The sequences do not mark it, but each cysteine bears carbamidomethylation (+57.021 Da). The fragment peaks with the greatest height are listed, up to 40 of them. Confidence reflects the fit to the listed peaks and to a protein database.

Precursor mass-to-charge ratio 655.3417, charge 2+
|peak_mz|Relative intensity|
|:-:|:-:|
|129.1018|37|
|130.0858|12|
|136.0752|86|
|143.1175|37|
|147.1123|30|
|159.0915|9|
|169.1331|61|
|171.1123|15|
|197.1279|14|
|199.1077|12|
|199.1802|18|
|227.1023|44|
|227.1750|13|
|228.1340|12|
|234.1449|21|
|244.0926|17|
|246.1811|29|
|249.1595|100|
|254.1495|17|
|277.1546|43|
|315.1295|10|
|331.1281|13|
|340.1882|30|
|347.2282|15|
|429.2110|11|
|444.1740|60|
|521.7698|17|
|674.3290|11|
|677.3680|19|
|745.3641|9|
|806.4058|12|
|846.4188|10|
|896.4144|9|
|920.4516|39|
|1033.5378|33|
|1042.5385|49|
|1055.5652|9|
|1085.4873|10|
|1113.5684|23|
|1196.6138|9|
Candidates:
1. LYLNEGSWISK [0.99]
Molecular formula: C61H92N14O18 | Calculated monoisotopic mass: 1308.6714 Da | Precursor mass error: -1.9 ppm | Explained intensity: 48% | Cleavages seen: 8 of 10 | Species: Saccharomyces cerevisiae
Marked peaks: {"y1-H2O": 129.1018, "y1-NH3": 130.0858, "Imm-Y": 136.0752, "y1": 147.1123, "Imm-W": 159.0915, "internal LN": 228.1340, "y2": 234.1449, "internal NE": 244.0926, "a2": 249.1595, "b2": 277.1546, "y3": 347.2282, "y6": 677.3680, "y7": 806.4058, "y8": 920.4516, "y9": 1033.5378, "y10": 1196.6138}
Likely co-fragmented peptide: GITEPEIIAPVTAHAGFDK, 3+, precursor 656.01. Ions: b2 171.1123, y6 674.3290, y7 745.3641, y10 1042.5385, y11 1113.5684

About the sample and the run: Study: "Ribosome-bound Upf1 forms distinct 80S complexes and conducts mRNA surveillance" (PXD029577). Sampled organism(s): Saccharomyces cerevisiae. Peptides were produced with trypsin as the protease.